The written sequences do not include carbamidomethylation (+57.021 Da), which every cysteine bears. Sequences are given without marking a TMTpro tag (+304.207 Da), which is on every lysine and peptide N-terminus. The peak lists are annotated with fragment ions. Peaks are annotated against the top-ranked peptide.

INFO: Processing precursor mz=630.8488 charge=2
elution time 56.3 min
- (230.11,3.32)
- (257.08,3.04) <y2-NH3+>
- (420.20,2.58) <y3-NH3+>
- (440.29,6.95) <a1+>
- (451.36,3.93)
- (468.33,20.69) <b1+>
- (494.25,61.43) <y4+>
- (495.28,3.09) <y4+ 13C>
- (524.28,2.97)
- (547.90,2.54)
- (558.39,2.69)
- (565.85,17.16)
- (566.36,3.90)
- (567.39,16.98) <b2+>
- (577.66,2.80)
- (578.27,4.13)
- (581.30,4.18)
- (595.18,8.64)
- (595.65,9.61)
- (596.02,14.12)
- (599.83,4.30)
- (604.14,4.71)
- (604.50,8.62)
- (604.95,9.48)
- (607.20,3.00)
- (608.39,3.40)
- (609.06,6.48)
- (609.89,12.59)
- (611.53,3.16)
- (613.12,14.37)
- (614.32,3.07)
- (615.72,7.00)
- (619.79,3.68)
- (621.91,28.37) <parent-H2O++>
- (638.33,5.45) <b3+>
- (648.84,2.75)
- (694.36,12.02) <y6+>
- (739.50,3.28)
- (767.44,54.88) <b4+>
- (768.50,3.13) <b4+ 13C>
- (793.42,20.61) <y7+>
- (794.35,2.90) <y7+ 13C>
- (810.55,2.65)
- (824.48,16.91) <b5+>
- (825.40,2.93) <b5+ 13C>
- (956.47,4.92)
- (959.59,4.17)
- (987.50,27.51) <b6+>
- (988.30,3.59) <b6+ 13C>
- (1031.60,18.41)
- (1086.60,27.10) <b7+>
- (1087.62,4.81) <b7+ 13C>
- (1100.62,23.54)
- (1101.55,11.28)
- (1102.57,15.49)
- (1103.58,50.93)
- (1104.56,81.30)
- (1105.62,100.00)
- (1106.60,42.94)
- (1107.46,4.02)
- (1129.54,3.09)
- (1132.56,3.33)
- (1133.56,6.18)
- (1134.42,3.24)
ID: YVAEGYVR, 0.99
Modified residues: only the fixed ones
Molecular formula: C52[13C]7H90N12[15N]2O16
Error: -0.3 ppm
Share of listed intensity explained: 37%
Cleavages seen: 7 of 7
Source protein: o-succinylbenzoate synthase (KY5_7740, A0A291QMH2)
Protein's organism: Streptomyces formicae
Measured neutral mass: 1259.683 Da
Residues the ladder does not order: none

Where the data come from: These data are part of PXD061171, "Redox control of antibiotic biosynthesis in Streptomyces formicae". The analysed material came from Streptomyces formicae. The sample: material: whole-cell biomass; medium: SFM agar; time: 5 days growth. Digestion of the proteins employed trypsin. The instrument in this experiment was Orbitrap Eclipse; ions were fragmented by CID. The fragment scans are low resolution (about ±0.5 m/z).